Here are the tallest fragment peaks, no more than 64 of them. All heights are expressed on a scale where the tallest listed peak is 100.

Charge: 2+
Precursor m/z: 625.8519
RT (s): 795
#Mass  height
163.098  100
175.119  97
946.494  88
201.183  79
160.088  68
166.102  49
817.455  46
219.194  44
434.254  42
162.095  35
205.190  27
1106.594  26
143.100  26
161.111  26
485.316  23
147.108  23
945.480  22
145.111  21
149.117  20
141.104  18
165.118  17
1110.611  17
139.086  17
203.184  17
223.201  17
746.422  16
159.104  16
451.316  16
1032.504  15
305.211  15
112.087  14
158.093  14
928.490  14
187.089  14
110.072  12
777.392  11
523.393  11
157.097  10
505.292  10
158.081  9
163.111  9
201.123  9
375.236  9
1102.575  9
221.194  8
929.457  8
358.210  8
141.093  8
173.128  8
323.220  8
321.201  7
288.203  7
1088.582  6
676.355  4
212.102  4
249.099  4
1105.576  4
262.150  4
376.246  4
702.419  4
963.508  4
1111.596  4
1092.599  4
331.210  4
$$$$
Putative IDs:
1. (itraq8)-EAGNTVSLR (confidence 99%)
Molecular formula: C45[13C]7H91N16[15N]O18
Precursor error: -3.3 ppm
Intensity explained: 31%
Cleavages seen: 7 of 8
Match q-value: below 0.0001
Residues whose order the peaks leave open: G3-N4
Peak annotations:
175.119 y1
946.494 b7-17
817.455 y8
434.254 b1
945.480 b7-18
746.422 y7
305.211 cleaved tag
112.087 immonium R-17
158.093 y1-17
777.392 b5
505.292 b2
375.236 y3
358.210 y3-17
288.203 y2
676.355 b4
963.508 b7

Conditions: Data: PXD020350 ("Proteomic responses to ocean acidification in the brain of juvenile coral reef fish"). The biological source of the sample is Acanthochromis polyacanthus. The sample: material: whole brain; time: juvenile, 5 weeks old; extract: protein, tryptic peptides, SCX fractionated; mixed channels: control and elevated CO2 (short-term, long-term, inter-generational) for sensitive and tolerant parental phenotypes. Enzyme used for proteolysis: trypsin. MS instrument: Q Exactive HF.